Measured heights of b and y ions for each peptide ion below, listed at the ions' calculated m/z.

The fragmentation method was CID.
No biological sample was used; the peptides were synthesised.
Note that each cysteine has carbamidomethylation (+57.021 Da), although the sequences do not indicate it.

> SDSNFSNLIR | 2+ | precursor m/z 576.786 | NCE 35
- [175.1190,150] [y1]
- [203.0663,80] [b2]
- [288.2030,360] [y2]
- [290.0983,50] [b3]
- [375.2189,20] [y6 2+]
- [401.2871,370] [y3]
- [404.1412,100] [b4]
- [432.2403,20] [y7 2+]
- [475.7563,410] [y8 2+]
- [515.3300,370] [y4]
- [533.2698,170] [y9 2+]
- [551.2096,400] [b5]
- [602.3621,1000] [y5]
- [638.2416,60] [b6]
- [749.4304,590] [y6]
- [752.2845,60] [b7]
- [863.4734,180] [y7]
- [865.3687,100] [b8]
- [950.5054,250] [y8]
- [978.4527,140] [b9]

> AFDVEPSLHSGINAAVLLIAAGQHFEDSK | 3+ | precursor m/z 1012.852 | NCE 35
- [334.1397,40] [b3]
- [349.1718,20] [y3]
- [433.2082,10] [b4]
- [445.7038,10] [y7 2+]
- [478.2144,30] [y4]
- [509.7331,10] [y9 2+]
- [542.2589,20] [b10 2+]
- [545.2516,30] [y10 2+]
- [562.2507,40] [b5]
- [601.7936,20] [y11 2+]
- [625.2828,70] [y5]
- [658.3357,30] [y12 2+]
- [659.3035,20] [b6]
- [684.3331,20] [b13 2+]
- [714.8777,30] [y13 2+]
- [719.8517,20] [b14 2+]
- [746.3356,30] [b7]
- [755.3702,110] [b15 2+]
- [762.3417,90] [y6]
- [764.4119,20] [y14 2+]
- [799.9305,10] [y15 2+]
- [804.9045,110] [b16 2+]
- [835.4490,20] [y16 2+]
- [859.4196,40] [b8]
- [861.4465,230] [b17 2+]
- [890.4003,80] [y7]
- [892.4705,60] [y17 2+]
- [917.9885,210] [b18 2+]
- [947.4218,370] [y8]
- [949.0125,230] [y18 2+]
- [974.5306,90] [b19 2+]
- [977.5233,70] [y19 2+]
- [996.4785,90] [b9]
- [1018.4589,60] [y9]
- [1021.0393,20] [y20 2+]
- [1045.5676,20] [b21 2+]
- [1074.0784,20] [b22 2+]
- [1083.5105,30] [b10]
- [1089.4960,500] [y10]
- [1138.1077,20] [b23 2+]
- [1140.5320,30] [b11]
- [1146.1107,40] [y22 2+]
- [1189.6268,50] [y23 2+]
- [1202.5801,210] [y11]
- [1206.6372,90] [b24 2+]
- [1238.1532,1000] [y24 2+]
- [1253.6161,40] [b12]
- [1280.1714,120] [b25 2+]
- [1302.6744,110] [y25 2+]
- [1315.6641,90] [y12]
- [1344.6926,110] [b26 2+]
- [1352.2086,20] [y26 2+]
- [1367.6591,30] [b13]
- [1402.2062,350] [b27 2+]
- [1409.7222,30] [y27 2+]
- [1428.7482,50] [y13]
- [1438.6962,30] [b14]
- [1445.7222,50] [b28 2+]
- [1509.7333,20] [b15]
- [1527.8165,20] [y14]
- [1608.8016,20] [b16]
- [1721.8857,30] [b17]

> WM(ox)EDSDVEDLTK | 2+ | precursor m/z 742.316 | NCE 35
- [248.1605,70] [y2]
- [334.1220,160] [b2]
- [352.6949,20] [y6 2+]
- [361.2445,80] [y3]
- [463.1646,50] [b3]
- [476.2715,230] [y4]
- [511.2379,10] [y9 2+]
- [575.7592,30] [y10 2+]
- [578.1915,80] [b4]
- [605.3141,400] [y5]
- [649.2769,160] [y11 2+]
- [665.2236,70] [b5]
- [704.3825,280] [y6]
- [780.2505,50] [b6]
- [819.4094,240] [y7]
- [879.3189,40] [b7]
- [906.4415,320] [y8]
- [1008.3615,50] [b8]
- [1021.4684,330] [y9]
- [1123.3884,60] [b9]
- [1150.5110,1000] [y10]
- [1236.4725,40] [b10]
- [1297.5464,80] [y11]
- [1337.5201,50] [b11]

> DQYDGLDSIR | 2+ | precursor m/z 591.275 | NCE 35
- [175.1190,30] [y1]
- [244.0928,340] [b2]
- [288.2030,30] [y2]
- [375.2350,120] [y3]
- [407.1561,130] [b3]
- [469.7325,40] [y8 2+]
- [490.2620,260] [y4]
- [522.1830,130] [b4]
- [533.7618,80] [y9 2+]
- [579.2045,30] [b5]
- [603.3461,40] [y5]
- [660.3675,280] [y6]
- [692.2886,130] [b6]
- [775.3945,480] [y7]
- [807.3156,60] [b7]
- [894.3476,30] [b8]
- [938.4578,1000] [y8]
- [1007.4316,70] [b9]

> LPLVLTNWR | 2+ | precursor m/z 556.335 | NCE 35
- [175.1190,20] [y1]
- [211.1441,150] [b2]
- [324.2282,120] [b3]
- [345.1901,20] [y5 2+]
- [361.1983,60] [y2]
- [394.7243,10] [y6 2+]
- [423.2966,320] [b4]
- [451.2664,50] [y7 2+]
- [475.2412,150] [y3]
- [499.7927,1000] [y8 2+]
- [536.3807,260] [b5]
- [576.2889,520] [y4]
- [637.4283,50] [b6]
- [689.3729,990] [y5]
- [751.4713,30] [b7]
- [788.4413,490] [y6]
- [901.5254,370] [y7]
- [937.5505,10] [b8]
- [998.5782,50] [y8]

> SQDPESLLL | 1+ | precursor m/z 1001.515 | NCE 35
- [557.2202,30] [b5]
- [644.2522,50] [b6]
- [671.3974,160] [y6]
- [757.3363,690] [b7]
- [786.4244,60] [y7]
- [870.4203,1000] [b8]

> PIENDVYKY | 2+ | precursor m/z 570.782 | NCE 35
- [182.0812,170] [y1]
- [211.1441,210] [b2]
- [310.1761,320] [y2]
- [340.1867,170] [b3]
- [454.2296,110] [b4]
- [465.7138,30] [y7 2+]
- [473.2395,230] [y3]
- [480.2453,220] [b8 2+]
- [522.2559,30] [y8 2+]
- [668.3250,250] [b6]
- [687.3348,60] [y5]
- [801.3777,250] [y6]
- [831.3883,530] [b7]
- [930.4203,1000] [y7]
- [959.4833,330] [b8]
- [1043.5044,140] [y8]

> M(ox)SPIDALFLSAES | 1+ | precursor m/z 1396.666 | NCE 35
- [631.2756,60] [b6]
- [653.3141,70] [y6]
- [744.3597,250] [b7]
- [766.3981,30] [y7]
- [837.4352,20] [y8]
- [891.4280,260] [b8]
- [1004.5121,550] [b9]
- [1091.5442,230] [b10]
- [1162.5990,380] [y11]
- [1249.6311,10] [y12]
- [1291.6239,1000] [b12]

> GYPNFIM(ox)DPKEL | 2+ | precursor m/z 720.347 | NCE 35
- [486.2922,120] [y4]
- [579.2562,20] [b5]
- [601.3192,50] [y5]
- [610.3050,1000] [y10 2+]
- [654.8001,40] [b11 2+]
- [692.3402,50] [b6]
- [748.3546,50] [y6]
- [839.3756,30] [b7]
- [861.4387,40] [y7]
- [954.4026,70] [b8]
- [1008.5070,20] [y8]
- [1122.5499,10] [y9]
- [1179.5503,20] [b10]
- [1219.6028,40] [y10]

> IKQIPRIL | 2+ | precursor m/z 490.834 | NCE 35
- [242.1863,240] [b2]
- [245.1860,70] [y2]
- [368.7451,10] [b6 2+]
- [370.2449,180] [b3]
- [401.2871,50] [y3]
- [425.2871,100] [b7 2+]
- [434.2924,320] [y7 2+]
- [483.3289,120] [b4]
- [498.3398,380] [y4]
- [580.3817,30] [b5]
- [611.4239,310] [y5]
- [736.4828,10] [b6]
- [739.4825,1000] [y6]